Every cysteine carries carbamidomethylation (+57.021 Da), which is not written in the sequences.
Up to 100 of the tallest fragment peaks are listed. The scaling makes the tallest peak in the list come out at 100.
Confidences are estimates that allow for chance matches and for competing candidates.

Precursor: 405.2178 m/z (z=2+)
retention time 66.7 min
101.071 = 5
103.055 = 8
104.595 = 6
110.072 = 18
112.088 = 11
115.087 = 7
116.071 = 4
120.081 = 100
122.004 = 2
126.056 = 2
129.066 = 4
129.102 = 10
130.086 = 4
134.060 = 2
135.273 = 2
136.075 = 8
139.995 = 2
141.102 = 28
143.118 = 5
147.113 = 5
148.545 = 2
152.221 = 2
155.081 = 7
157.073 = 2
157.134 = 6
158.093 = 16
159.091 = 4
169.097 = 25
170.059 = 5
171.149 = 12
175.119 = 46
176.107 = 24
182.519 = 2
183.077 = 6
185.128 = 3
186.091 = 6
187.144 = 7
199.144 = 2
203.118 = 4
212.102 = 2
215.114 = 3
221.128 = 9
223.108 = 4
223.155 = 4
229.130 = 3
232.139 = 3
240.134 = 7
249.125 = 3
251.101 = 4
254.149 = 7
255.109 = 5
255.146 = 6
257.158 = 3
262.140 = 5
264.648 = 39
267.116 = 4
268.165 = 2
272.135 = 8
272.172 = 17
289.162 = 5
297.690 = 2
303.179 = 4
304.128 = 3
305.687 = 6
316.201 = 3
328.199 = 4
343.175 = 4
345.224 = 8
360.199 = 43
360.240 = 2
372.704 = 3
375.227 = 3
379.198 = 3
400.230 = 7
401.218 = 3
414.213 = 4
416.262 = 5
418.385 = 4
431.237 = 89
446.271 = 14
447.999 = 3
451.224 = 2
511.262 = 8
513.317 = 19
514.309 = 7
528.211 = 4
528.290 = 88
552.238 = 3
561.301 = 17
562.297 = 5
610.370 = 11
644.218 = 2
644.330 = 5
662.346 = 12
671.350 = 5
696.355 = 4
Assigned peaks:
  175.12 y1
  289.16 y2
  360.20 y3
  431.24 y4
  528.29 y5
  264.65 y5++
  183.08 b2
  379.20 b4
  158.09 y1-NH3
  272.14 y2-NH3
  343.18 y3-NH3
  414.21 y4-NH3
  511.26 y5-NH3
  155.08 a2
  254.15 a3
  240.13 internal PAA
  268.17 internal AVP
  101.07 immonium Q
  112.09 immonium R-NH3
Best candidate: [Gln->pyro-Glu]-QAVPAANR (99%)
Modified residues: cyclisation to pyroglutamate on the N-terminus; Chemical formula: C34H56N12O11; Error: +2.3 ppm; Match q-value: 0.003; Protein: Leucine-specific-binding protein LivK (L490_2724, A0ABR4RJF3); Position in protein: 83-90; Neutral mass: 808.421 Da

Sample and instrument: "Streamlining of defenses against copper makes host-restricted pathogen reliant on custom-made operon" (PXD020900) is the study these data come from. Origin (species): Bordetella bronchiseptica. The sample: material: cells; medium: Stainer-Scholte medium. The enzyme used for digestion was trypsin. Instrument | Q Exactive.